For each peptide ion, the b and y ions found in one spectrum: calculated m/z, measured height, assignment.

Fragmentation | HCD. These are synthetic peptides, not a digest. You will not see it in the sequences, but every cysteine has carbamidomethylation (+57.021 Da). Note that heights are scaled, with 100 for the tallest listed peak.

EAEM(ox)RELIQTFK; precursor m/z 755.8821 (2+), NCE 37
147.113 100 y(1)
201.087 18 b(2)
294.181 88 y(2)
330.130 6 b(3)
395.229 54 y(3)
438.200 9 b(7)++
494.742 2 b(8)++
517.803 4 y(8)++
523.287 20 y(4)
591.321 8 y(9)++
633.266 5 b(5)
636.372 11 y(5)
691.361 4 y(11)++
749.456 8 y(6)
762.309 17 b(6)
875.393 43 b(7)
878.498 14 y(7)
988.477 52 b(8)
1116.535 21 b(9)
1217.583 11 b(10)
1364.651 3 b(11)

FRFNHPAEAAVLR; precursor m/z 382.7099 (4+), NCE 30
175.119 49 y(1)
194.139 5 y(3)++
288.203 100 y(2)
304.177 3 b(2)
351.677 24 b(5)++
387.271 63 y(3)
400.204 14 b(6)++
435.722 42 b(7)++
458.309 13 y(4)
500.243 81 b(8)++
529.346 2 y(5)
535.762 51 b(9)++
565.288 7 b(4)
571.281 7 b(10)++
702.347 80 b(5)

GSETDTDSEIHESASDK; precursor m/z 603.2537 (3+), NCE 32
145.061 44 b(2)
147.113 30 y(1)
262.140 20 y(2)
274.103 12 b(3)
349.172 22 y(3)
375.151 10 b(4)
387.175 30 y(7)++
420.209 13 y(4)
443.717 20 y(8)++
490.178 3 b(5)
507.241 43 y(5)
508.238 15 y(9)++
551.754 65 y(10)++
609.268 62 y(11)++
636.284 54 y(6)
659.792 91 y(12)++
717.305 82 y(13)++
767.829 91 y(14)++
773.342 100 y(7)
773.811 1 b(15)++
832.350 12 y(15)++
886.427 33 y(8)
1015.469 13 y(9)
1102.501 21 y(10)
1172.470 3 b(11)
1217.528 17 y(11)
1318.576 8 y(12)
1388.545 3 b(13)
1433.603 3 y(13)

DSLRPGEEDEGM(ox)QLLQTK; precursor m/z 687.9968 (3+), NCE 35
147.113 56 y(1)
203.066 14 b(2)
248.160 81 y(2)
376.219 41 y(3)
439.244 4 y(7)++
472.251 100 b(4)
489.303 71 y(4)
564.744 7 b(10)++
593.255 14 b(11)++
602.387 43 y(5)
626.326 6 b(6)
666.772 9 b(12)++
730.446 32 y(6)
730.802 6 b(13)++
755.368 37 b(7)
787.344 7 b(14)++
877.481 6 y(7)
884.411 25 b(8)
934.503 13 y(8)
999.438 50 b(9)
1063.545 3 y(9)
1128.480 16 b(10)
1185.502 19 b(11)
1332.537 6 b(12)

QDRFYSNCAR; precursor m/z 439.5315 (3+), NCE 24
175.119 36 y(1)
246.156 20 y(2)
304.134 14 y(5)++
406.187 72 y(3)
520.230 98 y(4)
537.251 9 y(8)++
547.262 25 b(4)
594.764 50 y(9)++
607.262 100 y(5)
710.326 8 b(5)
797.358 7 b(6)

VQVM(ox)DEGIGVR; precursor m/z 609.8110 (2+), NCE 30
175.119 10 y(1)
228.134 93 b(2)
274.187 2 y(2)
327.203 13 b(3)
331.209 21 y(3)
444.293 3 y(4)
446.713 9 y(8)++
474.238 2 b(4)
496.247 19 y(9)++
501.314 24 y(5)
560.277 16 y(10)++
589.265 1 b(5)
630.357 21 y(6)
718.308 1 b(6)
745.384 42 y(7)
892.419 55 y(8)
991.488 100 y(9)
1119.546 3 y(10)

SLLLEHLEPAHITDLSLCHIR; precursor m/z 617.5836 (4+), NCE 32
175.119 30 y(1)
201.123 100 b(2)
213.135 8 y(3)++
288.203 17 y(2)
293.150 14 y(4)++
314.207 39 b(3)
349.692 9 y(5)++
393.208 10 y(6)++
425.262 38 y(3)
427.292 4 b(4)
449.750 22 y(7)++
455.575 23 y(11)+++
479.254 5 y(12)+++
485.605 7 b(13)+++
511.605 20 y(13)+++
552.308 3 b(10)++
556.334 3 b(5)
557.787 27 y(9)++
585.293 69 y(4)
614.329 22 y(10)++
620.838 18 b(11)++
628.347 4 b(17)+++
638.000 50 y(16)+++
677.380 9 b(12)++
681.014 17 y(17)+++
681.691 18 b(18)+++
682.859 23 y(11)++
693.393 8 b(6)
698.377 30 y(5)
718.377 4 y(12)++
718.709 29 y(18)+++
727.377 5 b(19)+++
727.904 14 b(13)++
756.404 66 y(19)+++
766.904 37 y(13)++
785.409 72 y(6)
785.417 72 b(14)++
806.477 9 b(7)
831.425 11 y(14)++
841.959 13 b(15)++
885.475 9 b(16)++
887.967 17 y(15)++
898.493 23 y(7)
935.520 20 b(8)
956.497 10 y(16)++
1013.520 24 y(8)
1021.018 5 y(17)++
1022.033 4 b(18)++
1032.572 2 b(9)
1103.609 15 b(10)
1114.567 56 y(9)
1227.651 14 y(10)
1364.710 2 y(11)

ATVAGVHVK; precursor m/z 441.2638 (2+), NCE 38
147.113 10 y(1)
173.092 42 b(2)
246.181 16 y(2)
270.169 1 y(5)++
272.160 4 b(3)
305.687 3 y(6)++
343.198 1 b(4)
355.221 1 y(7)++
383.240 62 y(3)
482.309 7 y(4)
499.287 1 b(6)
539.330 44 y(5)
610.367 100 y(6)
636.346 1 b(7)
709.436 28 y(7)
810.483 3 y(8)